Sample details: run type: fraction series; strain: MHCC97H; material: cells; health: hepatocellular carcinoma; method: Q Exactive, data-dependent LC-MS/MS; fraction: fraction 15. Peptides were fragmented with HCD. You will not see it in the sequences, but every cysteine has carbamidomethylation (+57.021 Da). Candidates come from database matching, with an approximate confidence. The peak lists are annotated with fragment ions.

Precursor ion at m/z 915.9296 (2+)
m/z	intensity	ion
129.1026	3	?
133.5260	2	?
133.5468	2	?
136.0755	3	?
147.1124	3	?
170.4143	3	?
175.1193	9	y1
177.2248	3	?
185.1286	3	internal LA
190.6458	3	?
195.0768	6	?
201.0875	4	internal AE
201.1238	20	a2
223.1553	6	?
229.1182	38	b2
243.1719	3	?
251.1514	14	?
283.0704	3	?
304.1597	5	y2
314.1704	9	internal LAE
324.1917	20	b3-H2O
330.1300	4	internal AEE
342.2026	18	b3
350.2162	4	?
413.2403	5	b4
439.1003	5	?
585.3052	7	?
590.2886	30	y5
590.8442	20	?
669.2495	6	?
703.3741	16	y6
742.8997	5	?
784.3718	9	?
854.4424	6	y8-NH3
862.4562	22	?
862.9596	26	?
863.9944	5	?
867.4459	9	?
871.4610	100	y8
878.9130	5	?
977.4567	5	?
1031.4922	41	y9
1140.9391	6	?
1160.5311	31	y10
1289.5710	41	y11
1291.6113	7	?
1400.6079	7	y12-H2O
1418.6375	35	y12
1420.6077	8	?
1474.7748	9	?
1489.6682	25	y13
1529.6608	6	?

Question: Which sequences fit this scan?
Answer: {"EVLAEEECPALGTQER": 0.99}

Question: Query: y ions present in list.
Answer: y1, y2, y5, y6, y8, y9, y10, y11, y12 and y13.

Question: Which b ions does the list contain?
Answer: b2, b3 and b4.

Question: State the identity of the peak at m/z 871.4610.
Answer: The ion observed at m/z 871.4610 is y8. It represents the last 8 residues (PALGTQER), charge 1+.

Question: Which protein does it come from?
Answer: Zinc finger protein 316 (ZNF316, A6NFI3), residues 88 to 103.